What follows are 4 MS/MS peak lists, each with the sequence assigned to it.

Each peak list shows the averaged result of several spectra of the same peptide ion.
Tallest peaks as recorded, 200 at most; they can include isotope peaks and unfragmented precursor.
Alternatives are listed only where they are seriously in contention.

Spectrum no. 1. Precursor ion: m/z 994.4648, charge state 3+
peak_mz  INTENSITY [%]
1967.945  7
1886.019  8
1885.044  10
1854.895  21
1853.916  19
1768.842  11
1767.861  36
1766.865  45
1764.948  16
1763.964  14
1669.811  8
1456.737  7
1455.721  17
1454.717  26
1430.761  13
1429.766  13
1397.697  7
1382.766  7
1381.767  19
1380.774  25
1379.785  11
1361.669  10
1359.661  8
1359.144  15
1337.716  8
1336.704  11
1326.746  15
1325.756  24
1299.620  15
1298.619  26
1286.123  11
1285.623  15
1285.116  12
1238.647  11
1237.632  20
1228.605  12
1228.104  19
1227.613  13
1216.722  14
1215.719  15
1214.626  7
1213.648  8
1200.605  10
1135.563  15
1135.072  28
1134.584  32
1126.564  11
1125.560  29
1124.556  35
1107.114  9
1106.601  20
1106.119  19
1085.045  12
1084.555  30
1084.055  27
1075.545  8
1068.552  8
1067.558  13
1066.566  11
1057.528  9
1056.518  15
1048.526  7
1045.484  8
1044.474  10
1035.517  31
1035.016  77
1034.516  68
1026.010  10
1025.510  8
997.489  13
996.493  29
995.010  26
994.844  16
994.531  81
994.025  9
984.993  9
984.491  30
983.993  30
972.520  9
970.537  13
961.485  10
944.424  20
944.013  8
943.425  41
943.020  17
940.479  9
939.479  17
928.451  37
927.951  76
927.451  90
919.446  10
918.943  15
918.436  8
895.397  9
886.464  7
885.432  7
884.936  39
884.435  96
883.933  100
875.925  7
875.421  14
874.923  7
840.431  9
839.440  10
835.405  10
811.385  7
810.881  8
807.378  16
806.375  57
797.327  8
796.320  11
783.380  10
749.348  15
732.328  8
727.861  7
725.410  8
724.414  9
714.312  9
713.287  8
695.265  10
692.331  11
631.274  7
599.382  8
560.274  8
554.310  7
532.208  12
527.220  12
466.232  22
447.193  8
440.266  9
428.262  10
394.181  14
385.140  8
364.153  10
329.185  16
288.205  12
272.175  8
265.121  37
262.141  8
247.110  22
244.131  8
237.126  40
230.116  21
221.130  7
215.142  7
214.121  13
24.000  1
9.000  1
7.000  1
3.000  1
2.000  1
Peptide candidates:
- YTFDGETVTLSPSQ[+0.9840]GVNQLHGGPEGFDK, probability 99%
Cleavages seen: 15 of 27; Protein: Aldose 1-epimerase (galM, P0A9C3)
Peaks accounted for: 237.13 = a2; 244.13 = y2-H2O; 247.11 = b2-H2O; 262.14 = y2; 265.12 = b2; 364.15 = internal-TFD; 394.18 = b3-H2O; 466.23 = y4; 527.22 = b4; 692.33 = y6; 695.27 = b6-H2O; 713.29 = b6; 727.86 = y14++; 732.33 = y7-NH3; 749.35 = y7; 783.38 = y15-H2O++; 796.32 = b7-H2O; 797.33 = b7-H2O iso1; 806.38 = y8; 807.38 = y8 iso1; 875.42 = y17-H2O++; 875.93 = y17-H2O++ iso1; 895.40 = b8-H2O; 918.94 = y18-H2O++; 919.45 = y18-H2O++ iso1; 943.43 = y9; 944.42 = y9 iso1; 1056.52 = y10; 1057.53 = y10 iso1; 1075.55 = y21-H2O++; 1298.62 = y12; 1299.62 = y12 iso1; 1359.14 = y26++; 1359.66 = y26++ iso1; 1397.70 = y13; 1454.72 = y14; 1455.72 = y14 iso1; 1456.74 = y14 iso2; 1854.90 = y18; 1967.95 = y19

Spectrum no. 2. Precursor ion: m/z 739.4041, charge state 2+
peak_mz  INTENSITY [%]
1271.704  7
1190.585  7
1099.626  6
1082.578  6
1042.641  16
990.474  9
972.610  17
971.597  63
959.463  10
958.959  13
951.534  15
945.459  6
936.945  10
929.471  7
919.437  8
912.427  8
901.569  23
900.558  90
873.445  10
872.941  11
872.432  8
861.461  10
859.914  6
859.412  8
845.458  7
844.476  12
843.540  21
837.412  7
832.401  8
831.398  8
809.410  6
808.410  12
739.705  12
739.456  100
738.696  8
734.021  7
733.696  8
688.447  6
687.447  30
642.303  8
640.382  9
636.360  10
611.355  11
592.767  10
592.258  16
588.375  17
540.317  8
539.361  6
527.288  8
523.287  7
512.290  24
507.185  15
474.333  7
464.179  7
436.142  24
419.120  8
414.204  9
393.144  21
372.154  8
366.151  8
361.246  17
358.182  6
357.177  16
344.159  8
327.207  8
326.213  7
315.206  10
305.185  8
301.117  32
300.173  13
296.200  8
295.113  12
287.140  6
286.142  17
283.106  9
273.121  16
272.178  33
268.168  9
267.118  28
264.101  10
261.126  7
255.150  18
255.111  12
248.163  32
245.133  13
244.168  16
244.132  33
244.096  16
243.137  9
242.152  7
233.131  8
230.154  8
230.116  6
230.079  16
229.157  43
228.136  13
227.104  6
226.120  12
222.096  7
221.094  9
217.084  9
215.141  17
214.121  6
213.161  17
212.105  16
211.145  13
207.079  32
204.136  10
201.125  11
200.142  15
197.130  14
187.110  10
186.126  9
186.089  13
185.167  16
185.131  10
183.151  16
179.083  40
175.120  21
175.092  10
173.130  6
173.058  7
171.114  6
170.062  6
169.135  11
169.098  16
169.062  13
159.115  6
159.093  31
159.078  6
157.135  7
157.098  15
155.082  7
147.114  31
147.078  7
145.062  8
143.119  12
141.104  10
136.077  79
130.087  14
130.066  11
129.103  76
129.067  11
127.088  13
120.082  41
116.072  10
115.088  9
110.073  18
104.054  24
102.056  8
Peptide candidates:
- [+71.0371]-YGSGAAGGVVNIITK, probability 99%
Cleavages seen: 10 of 14
Peaks accounted for: 129.10 = y1-H2O; 130.09 = y1-NH3; 136.08 = Y immonium; 147.11 = y1; 186.09 = internal-AGG; 214.12 = internal-GGV; 230.15 = y2-H2O; 248.16 = y2; 273.12 = internal-GSGA; 287.14 = internal-SGAA; 327.21 = internal-VNI; 361.25 = y3; 474.33 = y4; 588.38 = y5; 687.45 = y6; 688.45 = y6 iso1; 843.54 = y8; 872.43 = b10-H2O; 900.56 = y9; 901.57 = y9 iso1; 971.60 = y10; 972.61 = y10 iso1; 1042.64 = y11

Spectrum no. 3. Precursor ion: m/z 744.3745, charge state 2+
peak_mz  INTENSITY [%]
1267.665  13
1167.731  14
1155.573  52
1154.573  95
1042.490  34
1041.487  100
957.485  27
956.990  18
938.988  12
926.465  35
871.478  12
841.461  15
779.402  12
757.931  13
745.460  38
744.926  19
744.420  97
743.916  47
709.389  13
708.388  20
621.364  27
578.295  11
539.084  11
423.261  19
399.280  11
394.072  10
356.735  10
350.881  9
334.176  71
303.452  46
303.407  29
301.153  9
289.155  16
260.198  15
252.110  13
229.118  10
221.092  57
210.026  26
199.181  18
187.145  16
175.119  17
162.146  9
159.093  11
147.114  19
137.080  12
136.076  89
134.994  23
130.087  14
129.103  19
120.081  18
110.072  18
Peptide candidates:
- YGILDW[+31.9898]SPTYLK, probability 99%
Cleavages seen: 9 of 11; Protein: Glycerol-3-phosphate transporter (glpT, P08194)
Peaks accounted for: 129.10 = y1-H2O; 130.09 = y1-NH3; 136.08 = Y immonium; 137.08 = Y immonium iso1; 147.11 = y1; 159.09 = W immonium; 221.09 = b2; 229.12 = internal-LD; 260.20 = y2; 334.18 = b3; 423.26 = y3; 621.36 = y5; 708.39 = y6; 709.39 = y6 iso1; 926.47 = y7; 1041.49 = y8; 1042.49 = y8 iso1; 1154.57 = y9; 1155.57 = y9 iso1; 1267.67 = y10

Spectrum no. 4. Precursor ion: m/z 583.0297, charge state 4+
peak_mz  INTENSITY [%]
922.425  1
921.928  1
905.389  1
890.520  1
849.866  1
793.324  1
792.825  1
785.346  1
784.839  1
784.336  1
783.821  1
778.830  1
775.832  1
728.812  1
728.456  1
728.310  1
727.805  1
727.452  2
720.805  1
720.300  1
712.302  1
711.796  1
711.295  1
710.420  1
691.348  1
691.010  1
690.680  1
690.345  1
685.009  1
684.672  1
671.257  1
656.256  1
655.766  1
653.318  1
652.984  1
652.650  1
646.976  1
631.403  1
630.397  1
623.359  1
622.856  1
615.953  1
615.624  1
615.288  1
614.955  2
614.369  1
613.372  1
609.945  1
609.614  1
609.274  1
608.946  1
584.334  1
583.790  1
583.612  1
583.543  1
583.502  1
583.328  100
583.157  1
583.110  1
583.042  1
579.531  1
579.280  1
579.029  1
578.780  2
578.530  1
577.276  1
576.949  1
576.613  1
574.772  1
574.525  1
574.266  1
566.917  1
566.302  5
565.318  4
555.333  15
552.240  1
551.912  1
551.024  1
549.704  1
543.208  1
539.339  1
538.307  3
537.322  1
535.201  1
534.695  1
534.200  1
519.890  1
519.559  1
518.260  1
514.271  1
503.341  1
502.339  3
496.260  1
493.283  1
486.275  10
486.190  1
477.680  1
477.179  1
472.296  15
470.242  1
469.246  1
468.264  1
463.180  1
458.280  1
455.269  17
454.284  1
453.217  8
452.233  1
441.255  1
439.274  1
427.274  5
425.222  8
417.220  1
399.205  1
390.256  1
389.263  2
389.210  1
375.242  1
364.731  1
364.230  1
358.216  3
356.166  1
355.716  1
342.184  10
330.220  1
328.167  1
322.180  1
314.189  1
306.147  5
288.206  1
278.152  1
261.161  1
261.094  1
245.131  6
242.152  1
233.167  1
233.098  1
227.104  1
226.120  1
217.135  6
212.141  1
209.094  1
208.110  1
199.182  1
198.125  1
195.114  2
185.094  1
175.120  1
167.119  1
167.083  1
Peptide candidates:
- EMLLDAMENPEKYPQLTIR + a potassium ion in place of a proton (+37.956 Da) (site open), probability 90%
Protein: Formate acetyltransferase 1 (pflB, P09373)
Peaks accounted for: 175.12 = y1; 233.10 = a2; 261.09 = b2; 288.21 = y2; 355.72 = y6-NH3++; 356.17 = b3-H2O; 364.23 = y6++; 364.73 = y6++ iso1; 389.26 = y3; 469.25 = b4-H2O; 502.34 = y4; 503.34 = y4 iso1; 576.61 = y14+++; 576.95 = y14+++ iso1; 577.28 = y14+++ iso2; 578.53 = parent-H2O++++; 578.78 = parent-NH3++++; 579.03 = parent-NH3++++ iso1; 579.28 = parent-NH3++++ iso2; 579.53 = parent-NH3++++ iso3; 583.04 = parent++++; 613.37 = y5-NH3; 614.37 = y5-NH3 iso1; 614.96 = y15+++; 615.29 = y15+++ iso1; 615.62 = y15+++ iso2; 615.95 = y15+++ iso3; 630.40 = y5; 631.40 = y5 iso1; 652.65 = y16+++; 652.98 = y16+++ iso1; 653.32 = y16+++ iso2; 690.35 = y17+++; 690.68 = y17+++ iso1; 691.01 = y17+++ iso2; 691.35 = y17+++ iso3; 710.42 = y6-NH3; 711.30 = b12-H2O++; 711.80 = b12-H2O++ iso1; 712.30 = b12-H2O++ iso2; 720.30 = b12++; 720.81 = b12++ iso1; 727.45 = y6; 728.46 = y6 iso1; 792.83 = b13-H2O++; 793.32 = b13-H2O++ iso1; 890.52 = y7; 905.39 = b15-H2O++; 921.93 = y15++; 922.43 = y15++ iso1

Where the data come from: Species of origin: Escherichia coli. Fragment ions were generated by HCD.